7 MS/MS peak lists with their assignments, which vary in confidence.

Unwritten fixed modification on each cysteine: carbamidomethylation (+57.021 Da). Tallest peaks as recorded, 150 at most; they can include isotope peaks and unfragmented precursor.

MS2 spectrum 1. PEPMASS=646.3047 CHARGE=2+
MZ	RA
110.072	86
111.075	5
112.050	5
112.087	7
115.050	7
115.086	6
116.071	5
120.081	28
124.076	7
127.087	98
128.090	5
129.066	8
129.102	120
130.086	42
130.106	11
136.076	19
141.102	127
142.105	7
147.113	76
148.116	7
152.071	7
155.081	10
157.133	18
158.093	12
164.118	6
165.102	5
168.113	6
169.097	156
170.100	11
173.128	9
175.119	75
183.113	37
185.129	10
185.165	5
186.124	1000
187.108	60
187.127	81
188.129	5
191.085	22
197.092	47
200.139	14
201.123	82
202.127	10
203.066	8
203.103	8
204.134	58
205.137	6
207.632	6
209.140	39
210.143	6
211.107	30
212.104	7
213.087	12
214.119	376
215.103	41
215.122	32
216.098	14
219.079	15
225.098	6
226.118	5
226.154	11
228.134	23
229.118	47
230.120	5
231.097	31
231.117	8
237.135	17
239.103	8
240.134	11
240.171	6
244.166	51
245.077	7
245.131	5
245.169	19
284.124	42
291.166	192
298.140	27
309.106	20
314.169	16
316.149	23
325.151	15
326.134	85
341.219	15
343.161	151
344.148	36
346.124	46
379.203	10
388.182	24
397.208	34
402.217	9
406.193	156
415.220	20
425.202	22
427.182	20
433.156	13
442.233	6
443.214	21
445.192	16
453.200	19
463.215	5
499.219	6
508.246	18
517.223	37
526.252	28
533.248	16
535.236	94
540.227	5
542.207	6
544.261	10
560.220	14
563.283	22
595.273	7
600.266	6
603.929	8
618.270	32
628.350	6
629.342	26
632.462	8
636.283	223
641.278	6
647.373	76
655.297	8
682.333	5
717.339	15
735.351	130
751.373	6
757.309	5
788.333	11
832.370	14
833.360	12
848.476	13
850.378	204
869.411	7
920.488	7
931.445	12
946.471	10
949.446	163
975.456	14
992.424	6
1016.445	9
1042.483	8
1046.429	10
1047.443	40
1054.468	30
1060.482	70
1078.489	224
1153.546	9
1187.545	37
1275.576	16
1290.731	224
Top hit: not identified

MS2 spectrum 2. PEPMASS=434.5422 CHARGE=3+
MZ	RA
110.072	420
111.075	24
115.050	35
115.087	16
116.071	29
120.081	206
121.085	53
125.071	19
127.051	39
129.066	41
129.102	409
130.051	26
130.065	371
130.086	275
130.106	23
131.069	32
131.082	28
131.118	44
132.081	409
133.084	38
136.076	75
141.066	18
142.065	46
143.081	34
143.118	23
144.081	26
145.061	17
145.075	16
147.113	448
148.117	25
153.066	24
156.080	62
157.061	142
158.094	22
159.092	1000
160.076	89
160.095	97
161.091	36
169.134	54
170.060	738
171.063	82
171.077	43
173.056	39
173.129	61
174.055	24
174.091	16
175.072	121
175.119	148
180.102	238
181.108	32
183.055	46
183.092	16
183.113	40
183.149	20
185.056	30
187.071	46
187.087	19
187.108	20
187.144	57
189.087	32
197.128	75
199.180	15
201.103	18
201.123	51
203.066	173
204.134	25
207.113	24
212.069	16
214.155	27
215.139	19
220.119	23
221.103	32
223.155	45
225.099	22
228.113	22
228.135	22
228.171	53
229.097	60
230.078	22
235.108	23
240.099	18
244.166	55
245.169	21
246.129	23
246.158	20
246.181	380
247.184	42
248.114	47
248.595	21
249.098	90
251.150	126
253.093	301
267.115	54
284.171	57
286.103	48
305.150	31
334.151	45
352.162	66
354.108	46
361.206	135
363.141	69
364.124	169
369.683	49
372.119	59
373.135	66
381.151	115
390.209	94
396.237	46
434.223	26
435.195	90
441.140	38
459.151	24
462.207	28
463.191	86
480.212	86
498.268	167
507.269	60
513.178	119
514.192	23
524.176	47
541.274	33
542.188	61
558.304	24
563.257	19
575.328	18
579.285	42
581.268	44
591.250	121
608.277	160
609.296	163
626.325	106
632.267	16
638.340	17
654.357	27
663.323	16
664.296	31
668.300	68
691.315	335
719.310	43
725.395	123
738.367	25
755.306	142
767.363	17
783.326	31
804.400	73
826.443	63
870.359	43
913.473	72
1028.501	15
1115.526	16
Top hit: WSDSTVQHDVK [99%]
Theoretical neutral mass: 1300.6048 Da
Residues whose order the peaks leave open: none
Labelled peaks: 147.113 -> y_1 +K, 246.181 -> y_2 +V, 361.206 -> y_3 +D, 181.108 -> y_3(2+), 498.268 -> y_4 +H, 626.325 -> y_5 +Q, 725.395 -> y_6 +V, 826.443 -> y_7 +T, 913.473 -> y_8 +S, 1028.501 -> y_9 +D, 1115.526 -> y_10 +S, 129.102 -> y_1-H2O, 130.086 -> y_1-NH3, 228.171 -> y_2-H2O, 609.296 -> y_5-NH3, 305.150 -> y_5-NH3(2+), 462.207 -> b_8-H2O(2+), 352.162 -> HDV internal, 381.151 -> QHD internal, 110.072 -> imm H, 159.092 -> imm W, 111.075 -> imm H 13C, 148.117 -> y_1 13C, 160.095 -> imm W 13C, 247.184 -> y_2 13C

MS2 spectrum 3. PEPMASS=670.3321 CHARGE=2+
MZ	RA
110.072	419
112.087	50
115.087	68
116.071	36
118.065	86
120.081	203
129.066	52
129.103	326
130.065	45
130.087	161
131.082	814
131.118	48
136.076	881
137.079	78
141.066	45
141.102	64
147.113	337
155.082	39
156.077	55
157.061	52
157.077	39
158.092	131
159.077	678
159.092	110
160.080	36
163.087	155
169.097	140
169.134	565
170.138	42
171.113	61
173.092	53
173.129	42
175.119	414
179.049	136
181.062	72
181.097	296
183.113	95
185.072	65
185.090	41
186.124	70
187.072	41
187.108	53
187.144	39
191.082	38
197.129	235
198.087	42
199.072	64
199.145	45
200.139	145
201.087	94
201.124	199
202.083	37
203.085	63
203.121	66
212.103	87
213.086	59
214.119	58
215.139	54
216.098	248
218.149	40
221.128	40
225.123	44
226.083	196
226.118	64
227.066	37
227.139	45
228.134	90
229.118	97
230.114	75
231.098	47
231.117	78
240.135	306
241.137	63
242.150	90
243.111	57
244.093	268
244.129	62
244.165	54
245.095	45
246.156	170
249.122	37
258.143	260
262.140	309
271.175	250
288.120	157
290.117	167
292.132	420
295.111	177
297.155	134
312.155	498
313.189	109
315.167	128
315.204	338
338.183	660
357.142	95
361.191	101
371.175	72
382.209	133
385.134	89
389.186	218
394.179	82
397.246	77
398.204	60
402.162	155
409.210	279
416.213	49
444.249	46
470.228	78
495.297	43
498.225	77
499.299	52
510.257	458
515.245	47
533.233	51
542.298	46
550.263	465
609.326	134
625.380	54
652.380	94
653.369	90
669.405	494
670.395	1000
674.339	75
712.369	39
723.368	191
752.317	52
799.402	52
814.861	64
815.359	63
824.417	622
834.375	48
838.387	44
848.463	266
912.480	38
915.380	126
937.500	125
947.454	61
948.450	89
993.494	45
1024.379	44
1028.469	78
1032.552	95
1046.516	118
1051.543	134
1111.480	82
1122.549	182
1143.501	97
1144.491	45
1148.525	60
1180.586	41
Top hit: SAENITNVTFDK with an M+1 precursor [99%]
Theoretical neutral mass: 1337.6463 Da
Residues whose order the peaks leave open: S1-A2
Labelled peaks: 147.113 -> y_1 +K, 262.140 -> y_2 +D, 409.210 -> y_3 +F, 510.257 -> y_4 +T, 609.326 -> y_5 +V, 723.368 -> y_6 +N, 824.417 -> y_7 +T, 937.500 -> y_8 +I, 1051.543 -> y_9 +N, 1180.586 -> y_10 +E, 159.077 -> b_2 +SA, 288.120 -> b_3 +E, 402.162 -> b_4 +N, 515.245 -> b_5 +I, 129.103 -> y_1-H2O, 130.087 -> y_1-NH3, 244.129 -> y_2-H2O, 141.066 -> b_2-H2O, 385.134 -> b_4-NH3, 498.225 -> b_5-NH3, 131.082 -> a_2, 297.155 -> TNV-H2O internal, 315.167 -> TNV internal, 416.213 -> TNVT internal, 120.081 -> imm F, 160.080 -> b_2 13C

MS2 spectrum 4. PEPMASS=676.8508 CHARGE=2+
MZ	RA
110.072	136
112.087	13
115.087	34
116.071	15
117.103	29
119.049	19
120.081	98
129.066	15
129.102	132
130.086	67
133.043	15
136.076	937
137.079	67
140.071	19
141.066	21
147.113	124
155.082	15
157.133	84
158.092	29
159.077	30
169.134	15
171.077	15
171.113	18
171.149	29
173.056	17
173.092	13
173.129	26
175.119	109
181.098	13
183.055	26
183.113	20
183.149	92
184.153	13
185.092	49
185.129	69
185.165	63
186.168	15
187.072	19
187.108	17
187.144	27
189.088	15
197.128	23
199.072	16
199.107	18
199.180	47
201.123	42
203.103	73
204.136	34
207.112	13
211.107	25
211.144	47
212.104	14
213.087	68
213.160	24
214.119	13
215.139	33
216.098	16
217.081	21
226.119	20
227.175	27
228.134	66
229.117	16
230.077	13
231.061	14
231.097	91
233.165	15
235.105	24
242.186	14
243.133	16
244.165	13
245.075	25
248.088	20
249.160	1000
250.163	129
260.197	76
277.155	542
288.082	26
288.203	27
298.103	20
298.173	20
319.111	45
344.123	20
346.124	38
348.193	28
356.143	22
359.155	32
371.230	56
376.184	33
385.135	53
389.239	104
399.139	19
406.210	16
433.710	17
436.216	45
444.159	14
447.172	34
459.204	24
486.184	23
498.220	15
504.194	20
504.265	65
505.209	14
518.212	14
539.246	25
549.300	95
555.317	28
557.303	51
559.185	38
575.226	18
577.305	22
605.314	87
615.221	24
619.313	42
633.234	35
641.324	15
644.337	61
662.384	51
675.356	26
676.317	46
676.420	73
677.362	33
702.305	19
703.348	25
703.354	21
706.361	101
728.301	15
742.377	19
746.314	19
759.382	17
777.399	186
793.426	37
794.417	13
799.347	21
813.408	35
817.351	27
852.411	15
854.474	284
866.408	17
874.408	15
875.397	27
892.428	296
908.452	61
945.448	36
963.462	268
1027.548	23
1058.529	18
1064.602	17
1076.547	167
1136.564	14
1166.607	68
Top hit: YIIAN[Deamidated]ATTDELK [99%]
Theoretical neutral mass: 1351.6871 Da
Residues whose order the peaks leave open: Y1-I2
Labelled peaks: 147.113 -> y_1 +K, 260.197 -> y_2 +L, 389.239 -> y_3 +E, 504.265 -> y_4 +D, 605.314 -> y_5 +T, 706.361 -> y_6 +T, 777.399 -> y_7 +A, 892.428 -> y_8 +N[Deamidated], 963.462 -> y_9 +A, 1076.547 -> y_10 +I, 277.155 -> b_2 +YI, 129.102 -> y_1-H2O, 130.086 -> y_1-NH3, 242.186 -> y_2-H2O, 371.230 -> y_3-H2O, 759.382 -> y_7-H2O, 874.408 -> y_8-H2O, 875.397 -> y_8-NH3, 945.448 -> y_9-H2O, 1058.529 -> y_10-H2O, 249.160 -> a_2, 155.082 -> AT-H2O internal, 157.133 -> IA-CO internal, 159.077 -> AN[Deamidated]-CO internal, 173.092 -> AT internal, 185.092 -> TT-H2O internal, 185.129 -> IA internal, 187.072 -> AN[Deamidated] internal, 189.088 -> TD-CO internal, 199.072 -> TD-H2O internal, 199.180 -> II-CO internal, 203.103 -> TT internal, 215.139 -> EL-CO internal, 217.081 -> TD internal, 227.175 -> II internal, 243.133 -> EL internal, 245.075 -> DE internal, 346.124 -> TDE internal, 359.155 -> AN[Deamidated]AT internal, 447.172 -> TTDE internal, 136.076 -> imm Y, 137.079 -> imm Y 13C, 250.163 -> a_2 13C

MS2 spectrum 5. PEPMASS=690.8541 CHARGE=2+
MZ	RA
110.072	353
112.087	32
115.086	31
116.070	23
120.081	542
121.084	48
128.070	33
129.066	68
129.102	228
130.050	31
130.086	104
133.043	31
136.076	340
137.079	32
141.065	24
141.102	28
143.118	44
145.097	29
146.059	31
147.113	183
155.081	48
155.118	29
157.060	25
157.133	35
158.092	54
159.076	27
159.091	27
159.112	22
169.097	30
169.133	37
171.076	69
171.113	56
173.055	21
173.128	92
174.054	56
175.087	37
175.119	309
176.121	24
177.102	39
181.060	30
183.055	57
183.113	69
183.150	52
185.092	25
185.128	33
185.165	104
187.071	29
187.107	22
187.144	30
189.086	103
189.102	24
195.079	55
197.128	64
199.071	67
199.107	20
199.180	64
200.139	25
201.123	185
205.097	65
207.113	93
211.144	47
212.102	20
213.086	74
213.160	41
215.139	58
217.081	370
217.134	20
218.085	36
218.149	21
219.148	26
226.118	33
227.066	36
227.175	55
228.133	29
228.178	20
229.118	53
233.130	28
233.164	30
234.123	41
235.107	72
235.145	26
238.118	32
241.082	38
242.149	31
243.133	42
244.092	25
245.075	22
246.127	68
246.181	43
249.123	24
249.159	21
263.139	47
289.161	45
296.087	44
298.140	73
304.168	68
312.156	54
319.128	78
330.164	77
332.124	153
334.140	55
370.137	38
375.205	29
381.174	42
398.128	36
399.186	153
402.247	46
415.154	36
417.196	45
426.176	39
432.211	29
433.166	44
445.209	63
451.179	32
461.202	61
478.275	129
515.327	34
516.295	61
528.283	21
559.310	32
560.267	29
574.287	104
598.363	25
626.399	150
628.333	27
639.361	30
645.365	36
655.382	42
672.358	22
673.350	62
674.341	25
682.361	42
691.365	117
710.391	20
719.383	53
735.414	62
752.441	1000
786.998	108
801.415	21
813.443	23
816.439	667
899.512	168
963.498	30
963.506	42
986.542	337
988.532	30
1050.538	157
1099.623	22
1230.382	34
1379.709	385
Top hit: TDISFPGM[Oxidation]LLNR with an M+1 precursor [98%]
Theoretical neutral mass: 1378.6915 Da
Organism: Spodoptera frugiperda
Residues whose order the peaks leave open: T1-D2, G7-M8
Labelled peaks: 175.119 -> y_1 +R, 289.161 -> y_2 +N, 402.247 -> y_3 +L, 515.327 -> y_4 +L, 719.383 -> y_6 +GM[Oxidation], 816.439 -> y_7 +P, 963.506 -> y_8 +F, 1050.538 -> y_9 +S, 217.081 -> b_2 +TD, 330.164 -> b_3 +I, 417.196 -> b_4 +S, 158.092 -> y_1-NH3, 598.363 -> y_5-CH4SO, 752.441 -> y_7-CH4SO, 899.512 -> y_8-CH4SO, 986.542 -> y_9-CH4SO, 1099.623 -> y_10-CH4SO, 199.071 -> b_2-H2O, 312.156 -> b_3-H2O, 399.186 -> b_4-H2O, 189.086 -> a_2, 528.283 -> PGM[Oxidation]LL internal, 112.087 -> imm R-NH3, 120.081 -> imm F, 121.084 -> imm F 13C, 176.121 -> y_1 13C, 218.085 -> b_2 13C

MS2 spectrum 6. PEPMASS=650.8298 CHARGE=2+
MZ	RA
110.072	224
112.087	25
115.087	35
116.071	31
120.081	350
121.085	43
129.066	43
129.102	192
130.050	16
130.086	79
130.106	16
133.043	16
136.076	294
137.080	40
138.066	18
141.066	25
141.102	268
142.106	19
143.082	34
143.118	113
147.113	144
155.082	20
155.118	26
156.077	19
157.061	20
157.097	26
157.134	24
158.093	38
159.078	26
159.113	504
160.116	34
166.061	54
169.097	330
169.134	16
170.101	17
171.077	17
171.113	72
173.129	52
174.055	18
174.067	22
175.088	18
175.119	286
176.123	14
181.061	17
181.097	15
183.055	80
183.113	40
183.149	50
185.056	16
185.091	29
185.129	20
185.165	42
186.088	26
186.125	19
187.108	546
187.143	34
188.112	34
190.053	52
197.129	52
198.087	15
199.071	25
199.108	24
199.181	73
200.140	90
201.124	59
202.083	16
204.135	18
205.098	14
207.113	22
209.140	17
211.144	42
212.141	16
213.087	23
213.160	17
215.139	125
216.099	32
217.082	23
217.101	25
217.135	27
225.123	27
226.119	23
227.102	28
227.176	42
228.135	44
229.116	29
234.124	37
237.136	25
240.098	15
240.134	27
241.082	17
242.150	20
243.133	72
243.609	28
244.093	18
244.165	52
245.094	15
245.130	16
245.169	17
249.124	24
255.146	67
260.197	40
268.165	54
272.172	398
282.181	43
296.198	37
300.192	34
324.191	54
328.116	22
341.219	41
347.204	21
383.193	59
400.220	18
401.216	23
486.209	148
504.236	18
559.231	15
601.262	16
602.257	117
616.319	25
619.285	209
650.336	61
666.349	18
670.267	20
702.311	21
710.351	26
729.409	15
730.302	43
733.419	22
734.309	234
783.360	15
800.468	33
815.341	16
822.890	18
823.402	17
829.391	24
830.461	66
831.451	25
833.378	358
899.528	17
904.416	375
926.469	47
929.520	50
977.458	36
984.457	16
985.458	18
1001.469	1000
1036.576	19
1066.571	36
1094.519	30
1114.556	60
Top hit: SVLPAVDW[Dioxidation]EPR [90%]
Theoretical neutral mass: 1299.6459 Da
Residues whose order the peaks leave open: S1-V2
Labelled peaks: 175.119 -> y_1 +R, 272.172 -> y_2 +P, 401.216 -> y_3 +E, 619.285 -> y_4 +W[Dioxidation], 734.309 -> y_5 +D, 833.378 -> y_6 +V, 904.416 -> y_7 +A, 1001.469 -> y_8 +P, 1114.556 -> y_9 +L, 187.108 -> b_2 +SV, 300.192 -> b_3 +L, 158.093 -> y_1-NH3, 255.146 -> y_2-NH3, 602.257 -> y_4-NH3, 169.097 -> b_2-H2O, 282.181 -> b_3-H2O, 159.113 -> a_2, 143.118 -> AV-CO internal, 171.113 -> AV internal, 183.149 -> LP-CO internal, 185.165 -> VL-CO internal, 199.108 -> EP-CO internal, 211.144 -> LP internal, 213.160 -> VL internal, 227.102 -> EP internal, 268.165 -> PAV internal, 383.193 -> PAVD internal, 601.262 -> PAVDW[Dioxidation] internal, 730.302 -> PAVDW[Dioxidation]E internal, 112.087 -> imm R-NH3, 160.116 -> a_2 13C, 170.101 -> b_2-H2O 13C, 176.123 -> y_1 13C, 188.112 -> b_2 13C

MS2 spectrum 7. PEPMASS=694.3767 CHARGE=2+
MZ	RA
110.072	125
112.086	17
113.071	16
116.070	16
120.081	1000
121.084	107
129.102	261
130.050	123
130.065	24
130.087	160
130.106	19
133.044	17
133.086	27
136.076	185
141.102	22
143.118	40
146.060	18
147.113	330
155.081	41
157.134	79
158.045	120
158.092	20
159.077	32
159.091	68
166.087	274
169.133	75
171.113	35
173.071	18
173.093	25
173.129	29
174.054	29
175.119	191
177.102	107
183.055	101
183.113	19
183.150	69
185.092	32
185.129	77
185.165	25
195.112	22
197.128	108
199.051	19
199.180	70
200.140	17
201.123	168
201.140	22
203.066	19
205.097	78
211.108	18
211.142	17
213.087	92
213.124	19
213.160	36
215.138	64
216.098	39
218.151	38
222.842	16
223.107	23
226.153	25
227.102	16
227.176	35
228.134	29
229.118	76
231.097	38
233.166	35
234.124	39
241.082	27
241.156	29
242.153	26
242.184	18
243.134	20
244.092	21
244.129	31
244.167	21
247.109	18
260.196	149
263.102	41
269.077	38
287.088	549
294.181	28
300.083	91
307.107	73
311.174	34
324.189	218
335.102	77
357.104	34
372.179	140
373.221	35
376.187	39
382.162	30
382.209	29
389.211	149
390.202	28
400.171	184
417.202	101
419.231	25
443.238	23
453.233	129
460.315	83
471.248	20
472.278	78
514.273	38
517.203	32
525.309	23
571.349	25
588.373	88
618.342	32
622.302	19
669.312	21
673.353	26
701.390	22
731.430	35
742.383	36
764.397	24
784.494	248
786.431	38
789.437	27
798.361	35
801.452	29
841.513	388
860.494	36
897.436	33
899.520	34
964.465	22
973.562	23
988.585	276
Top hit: [Formyl]-EEIFGPVQSILK [90%]
Theoretical neutral mass: 1386.7395 Da
Residues whose order the peaks leave open: P6-V7, S9-I10
Labelled peaks: 147.113 -> y_1 +K, 260.196 -> y_2 +L, 460.315 -> y_4 +SI, 588.373 -> y_5 +Q, 784.494 -> y_7 +PV, 841.513 -> y_8 +G, 988.585 -> y_9 +F, 158.045 -> b_1 +[Formyl]-E, 287.088 -> b_2 +E, 400.171 -> b_3 +I, 129.102 -> y_1-H2O, 130.087 -> y_1-NH3, 571.349 -> y_5-NH3, 269.077 -> b_2-H2O, 382.162 -> b_3-H2O, 130.050 -> a_1, 372.179 -> a_3, 155.081 -> GP internal, 169.133 -> PV-CO internal, 173.129 -> SI-CO internal, 177.102 -> FG-CO internal, 183.113 -> SI-H2O internal, 197.128 -> PV internal, 199.180 -> IL-CO internal, 200.140 -> VQ-CO internal, 201.123 -> SI internal, 205.097 -> FG internal, 215.138 -> EI-CO internal, 216.098 -> QS internal, 227.176 -> IL internal, 228.134 -> VQ internal, 243.134 -> EI internal, 382.209 -> GPVQ internal, 390.202 -> EIF internal, 120.081 -> imm F, 121.084 -> imm F 13C

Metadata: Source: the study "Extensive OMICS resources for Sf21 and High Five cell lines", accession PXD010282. Species listed for the study: Spodoptera frugiperda and Trichoplusia ni. The enzyme used for digestion was trypsin. These are deconvoluted peaks, so an ion of higher charge, the precursor included, can appear at its 1+ m/z.